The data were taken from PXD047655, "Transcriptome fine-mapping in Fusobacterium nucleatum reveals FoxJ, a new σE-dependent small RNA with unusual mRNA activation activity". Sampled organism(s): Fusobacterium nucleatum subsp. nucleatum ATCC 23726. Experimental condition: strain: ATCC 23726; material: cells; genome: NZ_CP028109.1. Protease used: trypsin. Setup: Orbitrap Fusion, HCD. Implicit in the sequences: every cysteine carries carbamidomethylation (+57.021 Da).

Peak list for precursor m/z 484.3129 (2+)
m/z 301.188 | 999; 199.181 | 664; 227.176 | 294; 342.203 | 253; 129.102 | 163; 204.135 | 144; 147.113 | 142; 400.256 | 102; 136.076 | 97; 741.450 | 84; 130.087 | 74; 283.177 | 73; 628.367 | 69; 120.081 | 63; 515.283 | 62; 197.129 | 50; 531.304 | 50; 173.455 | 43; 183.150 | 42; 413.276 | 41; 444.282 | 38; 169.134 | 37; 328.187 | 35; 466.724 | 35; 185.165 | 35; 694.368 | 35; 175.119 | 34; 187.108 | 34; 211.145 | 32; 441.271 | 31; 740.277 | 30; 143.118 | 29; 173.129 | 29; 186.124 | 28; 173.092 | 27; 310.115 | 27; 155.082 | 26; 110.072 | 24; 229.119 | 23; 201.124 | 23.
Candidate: IILIDVPGK, 99%
Mods: none
Elemental formula: C46H82N10O12
Calculated mass: 966.6114 Da
Mass error: -0.1 ppm
Matched intensity: 83%
Protein match: FMN-binding domain protein (HMPREF0397_1354, D5RDR9)
Order not fixed by the main ion series: none
Ion assignments: 129.102 (y1-H2O); 130.087 (y1-NH3); 147.113 (y1); 155.082 (int(PG)); 169.134 (int(VP-CO)); 186.124 (y2-H2O); 187.108 (y2-NH3); 197.129 (int(VP)); 199.181 (a2); 201.124 (int(ID-CO)); 204.135 (y2); 227.176 (b2); 229.119 (int(ID)); 283.177 (y3-H2O); 301.188 (y3); 328.187 (int(IDV)); 342.203 (int(LID)); 400.256 (y4); 441.271 (int(LIDV)); 515.283 (y5); 628.367 (y6); 741.450 (y7)